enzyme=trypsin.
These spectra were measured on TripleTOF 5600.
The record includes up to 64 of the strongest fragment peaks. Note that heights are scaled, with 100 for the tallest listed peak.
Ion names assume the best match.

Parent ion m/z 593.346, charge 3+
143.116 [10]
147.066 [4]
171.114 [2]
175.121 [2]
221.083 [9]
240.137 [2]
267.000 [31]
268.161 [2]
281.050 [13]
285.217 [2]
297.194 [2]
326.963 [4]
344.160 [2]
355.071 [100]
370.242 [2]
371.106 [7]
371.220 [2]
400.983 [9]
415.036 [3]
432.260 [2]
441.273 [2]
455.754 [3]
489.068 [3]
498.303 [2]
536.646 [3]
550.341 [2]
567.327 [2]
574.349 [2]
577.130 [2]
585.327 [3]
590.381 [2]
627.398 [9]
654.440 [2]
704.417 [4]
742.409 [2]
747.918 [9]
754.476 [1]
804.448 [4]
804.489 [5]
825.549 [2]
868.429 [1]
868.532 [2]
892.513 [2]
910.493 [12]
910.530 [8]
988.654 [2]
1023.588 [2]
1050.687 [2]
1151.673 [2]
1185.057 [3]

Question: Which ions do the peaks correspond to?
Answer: a2 (143.116); b2 (171.114); y1 (175.121); PAV internal (268.161); QKL internal (370.242); b4 (371.220); y9(2+) (455.754); y16(3+) (536.646); b12-H2O(2+) (567.327); y6 (627.398); y14(2+) (704.417); y7 (742.409); y15(2+) (747.918); y16(2+) (804.448); b9 (868.532); y9-H2O (892.513); y9 (910.493); y10 (1023.588); y11 (1151.673)

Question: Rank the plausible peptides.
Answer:
1. AVISGAQKLPADGPAVKR 0.99